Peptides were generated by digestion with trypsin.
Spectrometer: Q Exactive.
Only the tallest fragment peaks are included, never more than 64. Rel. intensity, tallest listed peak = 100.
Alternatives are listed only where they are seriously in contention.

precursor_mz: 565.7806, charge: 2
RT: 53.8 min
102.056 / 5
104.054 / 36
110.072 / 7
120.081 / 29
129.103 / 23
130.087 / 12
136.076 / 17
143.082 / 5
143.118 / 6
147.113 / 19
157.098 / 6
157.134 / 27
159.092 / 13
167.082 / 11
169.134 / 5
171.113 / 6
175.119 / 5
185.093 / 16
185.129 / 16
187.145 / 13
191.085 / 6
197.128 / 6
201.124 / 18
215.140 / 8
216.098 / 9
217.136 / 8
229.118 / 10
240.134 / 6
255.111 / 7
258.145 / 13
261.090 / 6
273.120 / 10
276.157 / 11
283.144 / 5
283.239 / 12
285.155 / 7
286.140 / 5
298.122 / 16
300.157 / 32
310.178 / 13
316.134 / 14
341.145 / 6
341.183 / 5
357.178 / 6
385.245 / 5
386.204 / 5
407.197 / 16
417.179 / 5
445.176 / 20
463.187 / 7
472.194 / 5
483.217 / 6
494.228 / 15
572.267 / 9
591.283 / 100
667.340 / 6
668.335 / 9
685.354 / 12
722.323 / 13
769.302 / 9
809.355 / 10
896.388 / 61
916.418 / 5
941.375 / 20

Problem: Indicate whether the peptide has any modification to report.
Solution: No modification to report.

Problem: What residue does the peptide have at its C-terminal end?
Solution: K (lysine).

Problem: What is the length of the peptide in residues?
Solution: 9 residues.

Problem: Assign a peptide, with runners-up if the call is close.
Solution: LTGTWFDYK - secure

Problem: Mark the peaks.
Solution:
m/z 120.081: F immonium
m/z 129.103: y(1)-H2O
m/z 147.113: y(1)
m/z 136.076: Y immonium
m/z 407.197: y(3)-H2O
m/z 310.178: y(2)
m/z 187.145: a(2)
m/z 159.092: W immonium
m/z 130.087: y(1)-NH3
m/z 572.267: y(4)
m/z 215.140: b(2)
m/z 197.128: b(2)-H2O
m/z 916.418: y(7)
Further peaks fit a co-eluting peptide: LADLGNTISSMPSMEK (3+), giving b(2) 185.129, y(2) 276.157, b(3) 300.157, y(4) 494.228, y(5) 591.283, b(7) 685.354, y(6) 722.323, y(7) 809.355, y(8) 896.388